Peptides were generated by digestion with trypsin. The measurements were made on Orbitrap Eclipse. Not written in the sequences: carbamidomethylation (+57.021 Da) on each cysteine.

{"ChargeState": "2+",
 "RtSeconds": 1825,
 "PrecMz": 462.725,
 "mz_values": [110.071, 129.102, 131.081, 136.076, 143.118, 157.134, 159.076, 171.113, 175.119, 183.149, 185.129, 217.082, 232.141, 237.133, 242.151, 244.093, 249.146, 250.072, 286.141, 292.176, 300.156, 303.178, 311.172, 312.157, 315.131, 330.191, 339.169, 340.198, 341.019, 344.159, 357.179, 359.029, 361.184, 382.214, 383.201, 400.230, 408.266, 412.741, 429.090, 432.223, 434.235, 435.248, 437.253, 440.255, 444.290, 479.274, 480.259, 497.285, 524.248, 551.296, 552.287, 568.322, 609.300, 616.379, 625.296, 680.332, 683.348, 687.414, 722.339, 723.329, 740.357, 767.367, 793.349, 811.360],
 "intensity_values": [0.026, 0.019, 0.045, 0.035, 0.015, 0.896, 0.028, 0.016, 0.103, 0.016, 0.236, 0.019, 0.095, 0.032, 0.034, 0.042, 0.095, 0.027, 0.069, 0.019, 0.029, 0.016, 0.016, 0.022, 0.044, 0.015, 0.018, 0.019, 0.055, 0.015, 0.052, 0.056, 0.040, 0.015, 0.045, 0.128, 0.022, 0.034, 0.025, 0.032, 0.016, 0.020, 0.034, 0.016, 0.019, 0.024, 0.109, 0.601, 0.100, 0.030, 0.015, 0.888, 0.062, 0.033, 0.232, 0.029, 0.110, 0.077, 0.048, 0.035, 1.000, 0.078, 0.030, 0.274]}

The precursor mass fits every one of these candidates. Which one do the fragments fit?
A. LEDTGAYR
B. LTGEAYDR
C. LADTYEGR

C; LADTYEGR. Matching the b and y ions to the spectrum gives 2 for A, 3 for B and 8 for C.

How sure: 0.99
Fragment matches:
* 175.119 = y1
* 232.141 = y2
* 361.184 = y3
* 524.248 = y4
* 625.296 = y5
* 811.360 = y7
* 185.129 = b2
* 300.156 = b3
* 344.159 = y3-17
* 793.349 = y7-18
* 157.134 = a2
* 136.076 = imm Y
Further peaks fit a co-eluting peptide: ALGDAPPQR (2+, m/z 462.75): b3 242.151, y2 303.178, b4 357.179, y3 400.230, y4 497.285, y5 568.322, y6 683.348